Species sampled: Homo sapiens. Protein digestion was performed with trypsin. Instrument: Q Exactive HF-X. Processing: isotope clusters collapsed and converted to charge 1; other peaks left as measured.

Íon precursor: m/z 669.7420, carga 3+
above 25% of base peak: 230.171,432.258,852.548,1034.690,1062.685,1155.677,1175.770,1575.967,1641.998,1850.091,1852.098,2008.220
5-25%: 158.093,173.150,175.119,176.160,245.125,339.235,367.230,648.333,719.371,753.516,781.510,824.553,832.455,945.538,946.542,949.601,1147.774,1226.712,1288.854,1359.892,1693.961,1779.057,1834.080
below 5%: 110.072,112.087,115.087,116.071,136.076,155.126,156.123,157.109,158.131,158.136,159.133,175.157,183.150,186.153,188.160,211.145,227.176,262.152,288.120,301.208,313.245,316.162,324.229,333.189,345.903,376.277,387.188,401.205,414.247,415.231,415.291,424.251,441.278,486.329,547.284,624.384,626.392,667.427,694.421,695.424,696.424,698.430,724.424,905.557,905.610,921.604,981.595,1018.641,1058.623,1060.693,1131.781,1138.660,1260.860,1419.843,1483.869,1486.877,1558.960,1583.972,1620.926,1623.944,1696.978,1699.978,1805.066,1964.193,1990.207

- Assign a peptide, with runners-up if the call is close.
  [+229.1629]-HGK[+229.1629]APILIATDVASR - 99%

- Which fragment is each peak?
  [(110.072, "immonium H"), (112.087, "immonium R-NH3"), (157.109, "y1-H2O"), (158.093, "y1-NH3"), (175.119, "y1"), (183.150, "internal-PI-CO"), (211.145, "internal-PI"), (227.176, "internal-IL"), (230.171, "cleaved tag"), (245.125, "y2-NH3"), (262.152, "y2"), (288.120, "internal-ATD"), (316.162, "y3-NH3"), (324.229, "internal-PIL"), (333.189, "y3"), (339.235, "a1"), (367.230, "b1"), (387.188, "internal-ATDV"), (401.205, "internal-IATD"), (414.247, "y4-H2O"), (415.231, "y4-NH3"), (415.291, "internal-GK[+229.1629]"), (424.251, "b2"), (432.258, "y4"), (486.329, "internal-GK[+229.1629]A"), (547.284, "y5"), (648.333, "y6"), (719.371, "y7"), (753.516, "a3"), (781.510, "b3"), (824.553, "a4"), (832.455, "y8"), (852.548, "b4"), (921.604, "a5"), (945.538, "y9"), (949.601, "b5"), (1034.690, "a6"), (1058.623, "y10"), (1062.685, "b6"), (1138.660, "y11-NH3"), (1147.774, "a7"), (1155.677, "y11"), (1175.770, "b7"), (1226.712, "y12"), (1260.860, "a8"), (1288.854, "b8"), (1359.892, "b9"), (1575.967, "b11"), (1583.972, "y13")]

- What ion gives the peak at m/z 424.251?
  Ion: b2. m/z: 424.251. Corresponds to the first 2 residues (HG), charge 1+.

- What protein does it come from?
  Probable ATP-dependent RNA helicase DDX5 (DDX5, P17844), residues 389 to 403.

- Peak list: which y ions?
  y1, y2, y3, y4, y5, y6, y7, y8, y9, y10, y11, y12 and y13.

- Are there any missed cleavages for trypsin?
  Uncut after K3; total 1.